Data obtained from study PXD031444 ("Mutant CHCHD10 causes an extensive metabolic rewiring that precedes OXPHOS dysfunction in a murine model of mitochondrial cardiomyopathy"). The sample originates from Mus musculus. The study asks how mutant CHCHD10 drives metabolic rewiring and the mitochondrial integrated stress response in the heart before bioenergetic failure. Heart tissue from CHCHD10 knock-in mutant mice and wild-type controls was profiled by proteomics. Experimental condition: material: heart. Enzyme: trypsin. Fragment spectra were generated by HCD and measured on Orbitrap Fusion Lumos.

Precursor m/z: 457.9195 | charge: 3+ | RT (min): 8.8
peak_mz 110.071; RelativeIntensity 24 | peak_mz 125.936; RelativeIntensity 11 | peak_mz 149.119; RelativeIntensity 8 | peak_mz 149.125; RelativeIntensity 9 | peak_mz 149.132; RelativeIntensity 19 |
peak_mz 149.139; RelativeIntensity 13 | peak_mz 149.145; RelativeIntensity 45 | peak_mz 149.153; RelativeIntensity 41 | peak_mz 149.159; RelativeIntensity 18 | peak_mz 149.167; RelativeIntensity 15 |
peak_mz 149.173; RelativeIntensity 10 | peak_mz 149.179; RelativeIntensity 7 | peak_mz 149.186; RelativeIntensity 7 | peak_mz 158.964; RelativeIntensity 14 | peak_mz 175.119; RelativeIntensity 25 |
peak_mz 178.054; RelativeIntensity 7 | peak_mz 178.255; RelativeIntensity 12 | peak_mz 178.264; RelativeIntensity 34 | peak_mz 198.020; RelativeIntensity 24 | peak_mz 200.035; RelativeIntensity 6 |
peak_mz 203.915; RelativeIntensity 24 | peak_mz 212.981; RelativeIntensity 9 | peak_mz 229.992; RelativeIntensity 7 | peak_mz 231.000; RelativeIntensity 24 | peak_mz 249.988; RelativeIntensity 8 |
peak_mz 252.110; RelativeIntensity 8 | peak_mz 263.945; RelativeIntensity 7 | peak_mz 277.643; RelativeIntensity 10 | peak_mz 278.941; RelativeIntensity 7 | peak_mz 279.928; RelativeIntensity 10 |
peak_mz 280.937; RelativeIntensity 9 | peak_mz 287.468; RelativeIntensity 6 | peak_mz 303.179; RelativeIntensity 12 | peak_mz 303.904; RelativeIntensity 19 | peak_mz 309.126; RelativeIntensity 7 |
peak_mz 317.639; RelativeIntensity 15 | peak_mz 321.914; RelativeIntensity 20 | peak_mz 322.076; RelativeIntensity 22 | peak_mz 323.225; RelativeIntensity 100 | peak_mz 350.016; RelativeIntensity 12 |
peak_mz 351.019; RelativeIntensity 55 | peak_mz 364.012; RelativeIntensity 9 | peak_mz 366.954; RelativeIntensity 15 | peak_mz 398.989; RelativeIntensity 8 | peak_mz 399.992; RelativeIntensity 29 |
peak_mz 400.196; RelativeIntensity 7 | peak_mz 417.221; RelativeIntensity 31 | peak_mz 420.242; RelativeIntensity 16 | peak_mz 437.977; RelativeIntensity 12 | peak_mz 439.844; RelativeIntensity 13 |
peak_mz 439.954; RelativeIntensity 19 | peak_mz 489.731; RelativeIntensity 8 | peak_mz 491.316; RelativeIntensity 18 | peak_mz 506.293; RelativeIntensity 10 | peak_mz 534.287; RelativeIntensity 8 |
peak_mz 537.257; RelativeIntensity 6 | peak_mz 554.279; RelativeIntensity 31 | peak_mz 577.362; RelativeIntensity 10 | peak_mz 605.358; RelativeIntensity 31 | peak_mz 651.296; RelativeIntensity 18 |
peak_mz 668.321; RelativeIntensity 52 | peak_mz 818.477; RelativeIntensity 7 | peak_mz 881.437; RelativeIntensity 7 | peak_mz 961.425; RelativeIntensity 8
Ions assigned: 175.12 (y1 +R); 303.18 (y2 +Q); 417.22 (y3 +N); 554.28 (y4 +H); 277.64 (y4(2+)); 668.32 (y5 +N); 881.44 (y7 +NV); 491.32 (b2 +(tmtpro)-VS); 605.36 (b3 +N); 818.48 (b5 +VN); 400.20 (y3-17); 537.26 (y4-17); 651.30 (y5-17); 577.36 (a3); 110.07 (imm. H)
Sequences that fit:
- (tmtpro)-VSNVNHNQR (99%)
Mods: a TMTpro tag on the N-terminus
Molecular formula: C50[13C]7H95N19[15N]2O18
Calculated mass: 1370.7339 Da
Error: +2.0 ppm
Bonds covered: 7 of 8
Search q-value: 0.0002